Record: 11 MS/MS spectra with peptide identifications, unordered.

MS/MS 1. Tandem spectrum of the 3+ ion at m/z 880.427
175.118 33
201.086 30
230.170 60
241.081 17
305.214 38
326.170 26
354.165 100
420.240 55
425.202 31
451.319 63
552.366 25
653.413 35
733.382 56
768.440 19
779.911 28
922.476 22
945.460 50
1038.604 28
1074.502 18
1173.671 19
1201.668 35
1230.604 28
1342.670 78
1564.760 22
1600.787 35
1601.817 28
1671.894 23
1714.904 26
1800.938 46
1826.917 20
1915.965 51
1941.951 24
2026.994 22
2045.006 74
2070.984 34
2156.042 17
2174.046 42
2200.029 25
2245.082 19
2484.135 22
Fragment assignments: 305.214: intact tag, 420.240: b1, 451.319: y1, 552.366: y2, 653.413: y3, 768.440: y4, 1038.604: b4, 1173.671: a5, 1201.668: b5, 1564.760: b8
Match: [+304.2071]-DK[+304.2071]GEYVC[+45.9877]DC[+45.9877]GTDTTK[+304.2071]
Conf.: 0.90
Protein: Titin (Ttn, A2ASS6)
Protein positions: 13516-13530

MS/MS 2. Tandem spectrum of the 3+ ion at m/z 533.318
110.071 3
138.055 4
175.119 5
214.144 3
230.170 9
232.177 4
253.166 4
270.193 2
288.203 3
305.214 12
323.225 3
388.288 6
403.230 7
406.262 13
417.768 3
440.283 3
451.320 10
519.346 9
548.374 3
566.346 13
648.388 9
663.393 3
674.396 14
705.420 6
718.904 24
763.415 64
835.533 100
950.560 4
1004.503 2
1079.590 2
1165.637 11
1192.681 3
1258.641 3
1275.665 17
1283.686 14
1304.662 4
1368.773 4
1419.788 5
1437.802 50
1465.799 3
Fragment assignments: 270.193: internal-LR, 305.214: intact tag, 406.262: b1, 451.320: y1, 519.346: b2, 566.346: y2, 648.388: b3, 705.420: y3-NH3, 763.415: b4, 835.533: y4, 950.560: y5, 1192.681: y7
Match: (+304.21)-TIEDLRDK(+304.21)
Conf.: 0.99
Elemental formula: C57[13C]14H122N14[15N]4O22
Explained intensity: 53%
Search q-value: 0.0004
Protein: Keratin, type I cytoskeletal 19 (Krt19, P19001)
Protein positions: 136-143
Order not shown by the fragments: L5-R6

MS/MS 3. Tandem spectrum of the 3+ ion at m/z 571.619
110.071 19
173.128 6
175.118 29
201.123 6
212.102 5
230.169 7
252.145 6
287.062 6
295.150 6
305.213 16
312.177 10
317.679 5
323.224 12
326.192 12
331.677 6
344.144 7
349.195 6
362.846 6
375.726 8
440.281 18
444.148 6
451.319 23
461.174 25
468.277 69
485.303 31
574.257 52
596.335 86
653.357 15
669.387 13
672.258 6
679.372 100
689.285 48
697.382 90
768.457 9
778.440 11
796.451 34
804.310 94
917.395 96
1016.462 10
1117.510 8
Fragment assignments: 110.071: imm H, 173.128: internal-TV-CO, 175.118: y1, 201.123: internal-TV, 287.062: internal-C[+45.9877]H, 295.150: y2-NH3, 305.213: intact tag, 312.177: y2, 344.144: internal-IDD, 440.281: a1, 444.148: y3-NH3, 461.174: y3, 468.277: b1, 574.257: y4, 596.335: b2, 669.387: a3, 672.258: y5-NH3, 679.372: b3-H2O, 689.285: y5, 697.382: b3, 768.457: a4, 778.440: b4-H2O, 796.451: b4, 804.310: y6, 917.395: y7, 1016.462: y8, 1117.510: y9
Match: [+304.2071]-YQTVIDDIC[+45.9877]HR
Conf.: 0.90
Protein: Squalene synthase (Fdft1, P53798)
Protein positions: 139-149

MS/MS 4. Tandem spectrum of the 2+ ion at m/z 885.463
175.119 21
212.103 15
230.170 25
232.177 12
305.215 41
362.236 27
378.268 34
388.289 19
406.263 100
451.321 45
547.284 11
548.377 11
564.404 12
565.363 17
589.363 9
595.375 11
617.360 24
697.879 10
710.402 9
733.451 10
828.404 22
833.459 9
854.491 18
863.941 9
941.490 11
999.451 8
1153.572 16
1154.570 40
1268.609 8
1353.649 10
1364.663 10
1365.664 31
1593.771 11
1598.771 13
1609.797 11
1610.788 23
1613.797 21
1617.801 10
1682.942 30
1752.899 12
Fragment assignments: 305.215: intact tag, 378.268: a1, 406.263: b1, 451.321: y1, 565.363: y2, 589.363: a3, 617.360: b3, 828.404: y4, 941.490: y5, 1153.572: y7, 1364.663: y9
Match: [+304.2071]-TPNPDINC[+45.9877]NK[+304.2071]
Conf.: 0.90
Protein: Mitochondrial tRNA-specific 2-thiouridylase 1 (Trmu, Q9DAT5)
Protein positions: 94-103

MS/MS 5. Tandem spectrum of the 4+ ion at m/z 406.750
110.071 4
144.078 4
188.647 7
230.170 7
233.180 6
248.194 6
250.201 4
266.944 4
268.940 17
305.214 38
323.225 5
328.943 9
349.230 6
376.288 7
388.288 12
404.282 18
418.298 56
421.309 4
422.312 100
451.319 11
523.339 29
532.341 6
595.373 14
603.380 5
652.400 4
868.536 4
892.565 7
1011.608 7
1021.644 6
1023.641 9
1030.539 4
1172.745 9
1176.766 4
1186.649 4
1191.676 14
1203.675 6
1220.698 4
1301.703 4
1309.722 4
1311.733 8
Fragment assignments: 305.214: intact tag, 376.288: a1, 404.282: b1, 451.319: y1, 532.341: b2, 603.380: b3, 892.565: y4, 1203.675: y7-NH3, 1220.698: y7
Match: (+304.21)-VQAEERRK(+304.21)
Conf.: 0.90
Elemental formula: C57[13C]14H124N18[15N]4O20
Explained intensity: 21%
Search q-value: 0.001
Protein: ATPase family AAA domain-containing protein 3A (Atad3a, Q925I1)
Protein positions: 109-116
Order not shown by the fragments: E5-R7

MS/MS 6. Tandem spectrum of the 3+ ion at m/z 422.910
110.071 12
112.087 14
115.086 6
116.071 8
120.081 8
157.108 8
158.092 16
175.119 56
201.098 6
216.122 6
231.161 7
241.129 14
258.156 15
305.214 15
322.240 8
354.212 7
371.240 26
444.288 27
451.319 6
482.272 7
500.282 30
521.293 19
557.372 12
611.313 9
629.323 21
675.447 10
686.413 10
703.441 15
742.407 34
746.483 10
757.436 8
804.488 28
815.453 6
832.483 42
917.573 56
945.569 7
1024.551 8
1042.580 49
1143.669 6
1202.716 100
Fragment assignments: 112.087: imm R-NH3, 157.108: y1-H2O, 158.092: y1-NH3, 175.119: y1, 231.161: b1^2+, 258.156: y2-CH4SO, 305.214: intact tag, 371.240: y3-CH4SO, 500.282: y4-CH4SO, 557.372: b2-NH3, 629.323: y5-CH4SO, 675.447: a3, 686.413: b3-NH3, 703.441: b3, 742.407: y6-CH4SO, 804.488: a4, 815.453: b4-NH3, 832.483: b4, 917.573: a5, 945.569: b5
Match: (+304.21)-RLEEIM(+15.99)R
Conf.: 0.99
Elemental formula: C47[13C]7H96N14[15N]2O16S
Explained intensity: 57%
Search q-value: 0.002
Protein: Ensconsin (Map7, O88735)
Protein positions: 585-591
Order not shown by the fragments: L2-E3

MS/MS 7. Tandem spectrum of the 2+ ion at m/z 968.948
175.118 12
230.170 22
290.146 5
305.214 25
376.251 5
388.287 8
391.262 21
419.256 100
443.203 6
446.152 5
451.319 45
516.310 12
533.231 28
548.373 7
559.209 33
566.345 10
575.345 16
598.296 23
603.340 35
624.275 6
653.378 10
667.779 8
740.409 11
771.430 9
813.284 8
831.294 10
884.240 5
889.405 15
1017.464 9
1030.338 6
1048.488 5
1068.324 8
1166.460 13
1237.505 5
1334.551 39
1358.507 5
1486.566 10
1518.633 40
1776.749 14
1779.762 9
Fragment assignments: 305.214: intact tag, 391.262: a1, 419.256: b1, 446.152: internal-PAC[+45.9877]Q, 451.319: y1, 516.310: b2, 566.345: y2, 575.345: a3, 603.340: b3, 653.378: y3, 667.779: y9^2+, 740.409: y4, 771.430: b5, 889.405: y5, 1017.464: y6, 1048.488: b7, 1166.460: y7, 1237.505: y8, 1334.551: y9, 1486.566: b11, 1518.633: y11
Match: [+304.2071]-NPSPAC[+45.9877]QC[+45.9877]SSDK[+304.2071]
Conf.: 0.90
Protein: Phospholipid-transporting ATPase ABCA1 (Abca1, P41233)
Protein positions: 1458-1469

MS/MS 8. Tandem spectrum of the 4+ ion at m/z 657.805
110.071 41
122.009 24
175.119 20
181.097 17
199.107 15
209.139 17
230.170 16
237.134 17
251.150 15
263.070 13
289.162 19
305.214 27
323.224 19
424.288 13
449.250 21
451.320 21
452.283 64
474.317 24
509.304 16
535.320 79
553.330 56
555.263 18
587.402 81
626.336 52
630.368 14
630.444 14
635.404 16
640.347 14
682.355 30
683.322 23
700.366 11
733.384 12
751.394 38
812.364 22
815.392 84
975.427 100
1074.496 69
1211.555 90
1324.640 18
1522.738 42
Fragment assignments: 110.071: imm H, 175.119: y1, 181.097: internal-PT-H2O, 199.107: internal-PT, 209.139: internal-HV-CO, 237.134: internal-HV, 251.150: internal-IH, 263.070: internal-M[+15.9949]D, 289.162: y2, 305.214: intact tag, 424.288: a1, 449.250: internal-PTIH, 452.283: b1, 535.320: b2-H2O, 553.330: b2, 555.263: y4, 682.355: b3-H2O, 683.322: y5, 700.366: b3, 751.394: b4-CH4SO, 812.364: y6, 815.392: b4, 975.427: y7, 1074.496: y8, 1211.555: y9, 1324.640: y10, 1522.738: y12
Match: [+304.2071]-FTM[+15.9949]DC[+45.9877]AAPTIHVYEQHENR
Conf.: 0.90

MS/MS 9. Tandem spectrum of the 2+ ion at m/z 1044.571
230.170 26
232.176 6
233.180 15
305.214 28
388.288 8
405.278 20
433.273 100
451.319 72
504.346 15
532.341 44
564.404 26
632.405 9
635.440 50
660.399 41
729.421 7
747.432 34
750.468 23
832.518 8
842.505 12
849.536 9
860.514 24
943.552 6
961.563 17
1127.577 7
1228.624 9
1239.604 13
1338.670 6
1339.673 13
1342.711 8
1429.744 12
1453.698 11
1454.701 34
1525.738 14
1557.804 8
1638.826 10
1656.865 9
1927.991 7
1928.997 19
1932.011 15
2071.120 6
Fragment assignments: 305.214: intact tag, 405.278: a1, 433.273: b1, 451.319: y1, 504.346: a2, 532.341: b2, 564.404: y2, 632.405: a3, 635.440: y3, 660.399: b3, 729.421: b4-H2O, 747.432: b4, 750.468: y4, 832.518: a5, 842.505: b5-H2O, 849.536: y5, 860.514: b5, 943.552: b6-H2O, 961.563: b6, 1127.577: y7, 1228.624: y8, 1239.604: b8, 1338.670: b9, 1453.698: b10, 1638.826: y12-NH3
Match: [+304.2071]-QVQSLTC[+45.9877]EVDALK[+304.2071]
Conf.: 0.90
Protein: Vimentin (Vim, P20152)
Protein positions: 322-334

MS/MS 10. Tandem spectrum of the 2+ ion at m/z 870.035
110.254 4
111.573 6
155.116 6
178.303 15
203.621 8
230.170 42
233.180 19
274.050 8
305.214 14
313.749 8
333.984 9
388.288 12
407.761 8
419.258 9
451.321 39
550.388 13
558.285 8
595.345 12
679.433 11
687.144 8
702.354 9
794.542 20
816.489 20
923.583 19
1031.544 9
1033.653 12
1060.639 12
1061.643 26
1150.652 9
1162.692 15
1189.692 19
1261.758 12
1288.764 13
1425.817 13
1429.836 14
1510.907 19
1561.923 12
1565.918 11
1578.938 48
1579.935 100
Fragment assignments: 305.214: intact tag, 451.321: y1, 550.388: y2, 595.345: b5^2+, 679.433: y3, 794.542: b2, 816.489: y4, 923.583: b3, 1060.639: b4, 1189.692: b5, 1288.764: b6
Match: (+304.21)-GK(+304.21)EHEVK(+304.21)
Conf.: 0.98
Elemental formula: C59[13C]21H134N14[15N]6O21
Explained intensity: 29%
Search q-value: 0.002
Protein: Laminin subunit gamma-1 (Lamc1, P02468)
Protein positions: 1314-1320
Order not shown by the fragments: G1-K2

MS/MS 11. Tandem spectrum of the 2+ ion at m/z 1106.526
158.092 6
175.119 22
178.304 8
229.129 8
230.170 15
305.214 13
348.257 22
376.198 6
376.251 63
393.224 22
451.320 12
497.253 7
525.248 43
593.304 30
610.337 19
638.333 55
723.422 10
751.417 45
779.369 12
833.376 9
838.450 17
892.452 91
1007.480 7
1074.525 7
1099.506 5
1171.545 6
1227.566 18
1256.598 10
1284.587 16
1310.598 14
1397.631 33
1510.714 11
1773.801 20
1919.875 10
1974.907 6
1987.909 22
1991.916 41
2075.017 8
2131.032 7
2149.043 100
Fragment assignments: 158.092: y1-NH3, 175.119: y1, 229.129: y2-NH3, 305.214: intact tag, 348.257: a1, 376.198: y3-NH3, 376.251: b1, 393.224: y3, 497.253: a2, 525.248: b2, 593.304: y5, 610.337: a3, 638.333: b3, 723.422: a4, 751.417: b4, 779.369: y7, 838.450: b5, 892.452: y8, 1007.480: y9, 1074.525: parent-CH4SO^2+, 1227.566: y11, 1256.598: b9-CH4SO, 1310.598: y12-CH4SO, 1397.631: y13-CH4SO, 1510.714: y14-CH4SO
Match: [+304.2071]-AC[+45.9877]LISM[+15.9949]GYDLGEAEFAR
Conf.: 0.90
Protein: Alpha-actinin-2 (Actn2, Q9JI91)
Protein positions: 780-796

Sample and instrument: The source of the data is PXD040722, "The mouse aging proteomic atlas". Material from Mus musculus was analysed. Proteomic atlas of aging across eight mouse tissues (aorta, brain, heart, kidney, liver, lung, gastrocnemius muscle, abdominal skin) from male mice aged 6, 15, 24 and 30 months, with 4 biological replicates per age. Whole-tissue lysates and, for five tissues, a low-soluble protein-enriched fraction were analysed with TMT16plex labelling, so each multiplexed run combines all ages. The proteins underwent trypsin digestion. Source instrument: Orbitrap Fusion Lumos.